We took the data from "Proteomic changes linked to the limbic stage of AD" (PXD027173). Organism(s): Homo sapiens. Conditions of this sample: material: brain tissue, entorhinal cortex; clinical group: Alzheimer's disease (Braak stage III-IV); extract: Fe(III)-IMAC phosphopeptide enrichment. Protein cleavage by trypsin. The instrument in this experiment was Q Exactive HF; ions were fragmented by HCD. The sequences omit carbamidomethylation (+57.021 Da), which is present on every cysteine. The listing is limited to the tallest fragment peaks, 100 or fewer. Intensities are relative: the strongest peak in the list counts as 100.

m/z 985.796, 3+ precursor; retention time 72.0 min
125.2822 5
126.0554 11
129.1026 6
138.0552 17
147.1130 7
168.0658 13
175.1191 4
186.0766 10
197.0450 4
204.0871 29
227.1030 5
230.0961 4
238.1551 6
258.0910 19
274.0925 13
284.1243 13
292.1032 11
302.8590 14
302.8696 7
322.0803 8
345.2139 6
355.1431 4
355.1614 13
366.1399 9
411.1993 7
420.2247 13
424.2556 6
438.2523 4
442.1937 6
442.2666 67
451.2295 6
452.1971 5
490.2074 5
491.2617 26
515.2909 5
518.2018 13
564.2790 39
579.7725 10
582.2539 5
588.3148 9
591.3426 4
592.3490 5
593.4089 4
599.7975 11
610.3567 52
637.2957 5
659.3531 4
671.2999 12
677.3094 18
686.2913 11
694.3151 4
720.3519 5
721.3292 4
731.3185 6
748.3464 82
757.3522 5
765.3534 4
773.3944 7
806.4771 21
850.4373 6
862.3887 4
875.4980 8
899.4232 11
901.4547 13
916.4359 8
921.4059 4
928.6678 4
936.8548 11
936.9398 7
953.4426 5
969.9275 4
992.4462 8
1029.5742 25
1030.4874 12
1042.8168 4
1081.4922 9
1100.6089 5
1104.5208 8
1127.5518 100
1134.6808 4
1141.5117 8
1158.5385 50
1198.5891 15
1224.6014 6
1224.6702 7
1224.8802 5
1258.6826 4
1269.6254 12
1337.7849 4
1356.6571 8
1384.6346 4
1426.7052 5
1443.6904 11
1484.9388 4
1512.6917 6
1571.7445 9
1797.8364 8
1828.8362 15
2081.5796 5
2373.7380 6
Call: PCPPPQAPANQPEGASSAAPGS[Phospho]PVPAPPTK (almost certain, 99%)
Modified residues: phosphorylation on S22
Molecular formula: C125H196N35O44PS
Calculated monoisotopic mass: 2954.3634 Da
Explained intensity: 70%
Bonds covered: 20 of 29
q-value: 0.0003
Protein: Kinase non-catalytic C-lobe domain-containing protein 1 (KNDC1, Q76NI1)
Protein positions: 759-788
Organism: Homo sapiens
Observed mass: 2954.366 Da
Order not shown by the fragments: P5-Q6, P8-A9, P12-E13, G14-A15, P20-S22, P23-V24, P25-A26, P28-T29
Matched peaks:
- y11, 1127.5518
- b7, 748.3464
- y4, 442.2666
- y6, 610.3567
- b11, 1158.5385
- y11^2+, 564.2790
- PPPQA internal, 491.2617
- y11-98, 1029.5742
- y8, 806.4771
- b2, 258.0910
- b6, 677.3094
- b19, 1828.8362
- y12, 1198.5891
- PPPQ internal, 420.2247
- PEG internal, 284.1243
- PGS[Phospho]PV internal, 518.2018
- QPE internal, 355.1614
- y13, 1269.6254
- b10, 1030.4874
- y19^2+, 899.4232
- y15, 1443.6904
- y12^2+, 599.7975
- y17, 1571.7445
- PPPQAP internal, 588.3148
- y19, 1797.8364
- b11-17, 1141.5117
- y14, 1356.6571
- b9, 916.4359
- y9-98, 875.4980
- PGS[Phospho] internal, 322.0803
- y23^2+, 1104.5208
- y1, 147.1130
- PANQ internal, 411.1993
- y1-18, 129.1026
- y19-98^2+, 850.4373
- b15, 1512.6917
- y4-18, 424.2556
- y3, 345.2139
- b7-17, 731.3185
- PEGAS internal, 442.1937
- PE internal, 227.1030
- y11-98^2+, 515.2909
- PANQPE internal, 637.2957
- y6-18, 592.3490
- b4, 452.1971
- y12-98, 1100.6089
- a7, 720.3519
- y29^3+, 953.4426
- y9-98^2+, 438.2523
- y14-98, 1258.6826
- b13, 1384.6346
- a2, 230.0961
- b3, 355.1431